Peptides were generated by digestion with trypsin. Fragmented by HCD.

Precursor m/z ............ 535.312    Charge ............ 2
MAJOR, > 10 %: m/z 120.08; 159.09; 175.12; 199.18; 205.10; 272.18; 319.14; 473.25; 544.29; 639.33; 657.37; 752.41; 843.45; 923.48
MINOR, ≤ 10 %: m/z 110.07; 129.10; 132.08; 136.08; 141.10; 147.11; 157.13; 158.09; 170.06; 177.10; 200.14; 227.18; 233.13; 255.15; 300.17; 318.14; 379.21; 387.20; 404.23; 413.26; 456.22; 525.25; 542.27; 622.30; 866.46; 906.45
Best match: LIWIAPSGGR
Confidence in the match: possible, 50%
Alternative assignments: IIWIAPSGGR - possible, 50%
These differ only by I and L, which have the same mass.
Measured neutral mass: 1068.609 Da
Assignments for the leading candidate: 158.09 (y1-NH3), 159.09 (immonium W), 175.12 (y1), 199.18 (a2), 227.18 (b2), 456.22 (y5-NH3), 473.25 (y5), 544.29 (y6), 657.37 (y7), 843.45 (y8)
Apparently also in the isolation window: FGNLPYGFR (2+, m/z 535.77): 205.10 (b2), 319.14 (b3), 379.21 (y3), 542.27 (y4), 639.33 (y5), 752.41 (y6), 866.46 (y7), 923.48 (y8)